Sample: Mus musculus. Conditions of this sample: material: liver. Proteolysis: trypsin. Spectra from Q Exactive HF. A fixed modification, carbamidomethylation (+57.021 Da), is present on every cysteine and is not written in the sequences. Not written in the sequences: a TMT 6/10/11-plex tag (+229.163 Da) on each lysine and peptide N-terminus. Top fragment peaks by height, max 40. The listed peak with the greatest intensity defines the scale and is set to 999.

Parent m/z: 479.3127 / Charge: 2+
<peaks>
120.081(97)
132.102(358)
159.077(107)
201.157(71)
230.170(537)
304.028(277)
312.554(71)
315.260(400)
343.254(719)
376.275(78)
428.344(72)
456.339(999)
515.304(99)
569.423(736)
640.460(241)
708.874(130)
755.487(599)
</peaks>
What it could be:
1. LILADAL - confident
Chemical formula: C42[13C]4H81N8[15N]O12
Cleavages seen: 6 of 6
Neutral mass: 956.611 Da
Termini: one end was not made by the enzyme
Labelled peaks: 132.102 = y1, 230.170 = whole tag, 315.260 = a1, 343.254 = b1, 428.344 = a2, 456.339 = b2, 569.423 = b3, 640.460 = b4, 755.487 = b5